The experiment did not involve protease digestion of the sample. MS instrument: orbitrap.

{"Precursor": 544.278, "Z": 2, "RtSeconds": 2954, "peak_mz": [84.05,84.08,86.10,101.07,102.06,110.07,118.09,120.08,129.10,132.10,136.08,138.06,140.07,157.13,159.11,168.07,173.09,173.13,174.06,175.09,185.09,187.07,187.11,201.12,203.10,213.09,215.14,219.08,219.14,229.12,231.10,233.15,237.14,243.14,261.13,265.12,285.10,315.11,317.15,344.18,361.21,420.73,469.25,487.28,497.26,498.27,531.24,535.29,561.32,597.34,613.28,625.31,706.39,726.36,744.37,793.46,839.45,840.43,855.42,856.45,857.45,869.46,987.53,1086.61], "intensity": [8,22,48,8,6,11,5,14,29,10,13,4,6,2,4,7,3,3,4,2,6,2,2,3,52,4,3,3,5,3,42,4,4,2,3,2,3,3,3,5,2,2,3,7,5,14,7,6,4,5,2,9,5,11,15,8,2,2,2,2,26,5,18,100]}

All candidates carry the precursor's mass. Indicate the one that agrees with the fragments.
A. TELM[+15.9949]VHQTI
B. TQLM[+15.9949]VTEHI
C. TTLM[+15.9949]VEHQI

Option A.

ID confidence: confident
Interpreted peaks: a2 at 203.10, immonium L/I at 86.10, b2 at 231.10, y7 at 857.45, y6 at 744.37, y4 at 498.27, y6-H2O at 726.36, immonium H at 110.07, y1 at 132.10, y7-CH4SO at 793.46, immonium E-H2O at 84.05, immonium Q at 101.07, immonium E at 102.06, y5 at 597.34, b3 at 344.18, b2-H2O at 213.09, y2 at 233.15, internal VH at 237.14, internal LM[+15.9949] at 261.13, y2-H2O at 215.14, internal EL at 243.14, y3 at 361.21, b7 at 855.42, y7-H2O at 839.45, y7-NH3 at 840.43